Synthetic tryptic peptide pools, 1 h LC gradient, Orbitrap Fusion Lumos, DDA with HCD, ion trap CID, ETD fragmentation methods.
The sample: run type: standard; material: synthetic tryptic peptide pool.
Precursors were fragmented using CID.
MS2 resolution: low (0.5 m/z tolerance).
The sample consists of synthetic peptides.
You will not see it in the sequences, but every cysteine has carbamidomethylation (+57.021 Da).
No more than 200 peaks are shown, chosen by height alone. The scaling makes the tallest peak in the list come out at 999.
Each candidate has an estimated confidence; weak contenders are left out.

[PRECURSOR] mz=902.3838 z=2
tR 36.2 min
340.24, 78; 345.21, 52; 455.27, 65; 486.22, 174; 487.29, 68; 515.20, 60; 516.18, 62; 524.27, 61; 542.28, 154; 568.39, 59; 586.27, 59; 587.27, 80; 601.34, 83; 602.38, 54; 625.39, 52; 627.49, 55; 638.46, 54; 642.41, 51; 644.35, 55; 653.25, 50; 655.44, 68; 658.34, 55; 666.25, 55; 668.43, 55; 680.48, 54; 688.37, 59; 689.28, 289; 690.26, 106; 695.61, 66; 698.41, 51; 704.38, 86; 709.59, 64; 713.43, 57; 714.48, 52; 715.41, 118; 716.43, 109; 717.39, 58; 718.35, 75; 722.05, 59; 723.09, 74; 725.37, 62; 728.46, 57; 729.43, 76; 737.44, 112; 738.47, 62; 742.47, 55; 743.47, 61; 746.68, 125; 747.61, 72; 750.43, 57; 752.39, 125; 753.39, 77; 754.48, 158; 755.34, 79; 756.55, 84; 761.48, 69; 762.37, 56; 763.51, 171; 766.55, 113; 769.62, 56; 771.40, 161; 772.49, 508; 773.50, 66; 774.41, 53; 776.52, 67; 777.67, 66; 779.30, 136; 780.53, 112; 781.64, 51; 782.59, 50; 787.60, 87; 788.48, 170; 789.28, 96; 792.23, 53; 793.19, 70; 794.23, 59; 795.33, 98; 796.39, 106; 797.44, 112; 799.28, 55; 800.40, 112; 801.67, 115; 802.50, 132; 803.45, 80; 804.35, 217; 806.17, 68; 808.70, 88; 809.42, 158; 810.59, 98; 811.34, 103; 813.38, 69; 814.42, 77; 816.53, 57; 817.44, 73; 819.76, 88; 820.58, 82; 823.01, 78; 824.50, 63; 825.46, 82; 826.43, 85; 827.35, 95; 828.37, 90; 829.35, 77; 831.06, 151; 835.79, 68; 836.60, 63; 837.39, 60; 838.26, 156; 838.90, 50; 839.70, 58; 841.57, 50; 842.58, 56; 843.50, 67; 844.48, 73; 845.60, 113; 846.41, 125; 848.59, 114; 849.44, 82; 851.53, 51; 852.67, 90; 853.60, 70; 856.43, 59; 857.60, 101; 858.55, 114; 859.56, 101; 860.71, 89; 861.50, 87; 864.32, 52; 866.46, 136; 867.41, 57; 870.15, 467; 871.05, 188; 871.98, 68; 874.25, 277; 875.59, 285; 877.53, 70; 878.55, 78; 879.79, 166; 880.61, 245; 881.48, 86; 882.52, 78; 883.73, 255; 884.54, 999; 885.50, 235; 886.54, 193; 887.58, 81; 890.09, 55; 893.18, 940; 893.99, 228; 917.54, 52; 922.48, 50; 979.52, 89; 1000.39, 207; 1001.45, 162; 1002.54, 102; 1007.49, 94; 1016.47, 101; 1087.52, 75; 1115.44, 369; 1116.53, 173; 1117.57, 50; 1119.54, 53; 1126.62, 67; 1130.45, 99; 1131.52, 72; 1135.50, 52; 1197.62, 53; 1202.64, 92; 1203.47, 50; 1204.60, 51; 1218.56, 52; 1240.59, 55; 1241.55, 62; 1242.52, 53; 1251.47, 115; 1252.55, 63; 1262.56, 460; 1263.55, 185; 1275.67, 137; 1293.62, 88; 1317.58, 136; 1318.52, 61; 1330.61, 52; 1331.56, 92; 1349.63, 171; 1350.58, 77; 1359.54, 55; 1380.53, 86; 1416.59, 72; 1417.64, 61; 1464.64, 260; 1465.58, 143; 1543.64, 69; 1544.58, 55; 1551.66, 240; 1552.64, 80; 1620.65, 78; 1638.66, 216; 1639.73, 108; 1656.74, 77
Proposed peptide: FIYENHPDVFSDSSM[Oxidation], very high, 99%
Modifications: oxidation on M15
Matched intensity: 27%
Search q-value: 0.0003
Precursor neutral mass: 1802.753 Da
Residues the ladder does not order: N5-H6, P7-D8
Matched peaks: prec-H2O^2+ (893.18); y13^2+ (772.49); b10 (1262.56); b9 (1115.44); y6 (689.28); b12 (1464.64); b13 (1551.66); b6 (804.35); b14 (1638.66); y9 (1000.39); b10 13C (1263.55); b9 13C (1116.53); b11 (1349.63); y9 13C (1001.45); y5 (542.28); b12 13C (1465.58); y11 (1251.47); b14 13C (1639.73); y6 13C (690.26); b8 (1016.47); b11-H2O (1331.56); y12 (1380.53); b13 13C (1552.64); b14-H2O (1620.65); y3 (340.24); b11 13C (1350.58); y14 (1656.74); y13 (1543.64); y4 (455.27); y11 13C (1252.55); y13 13C (1544.58)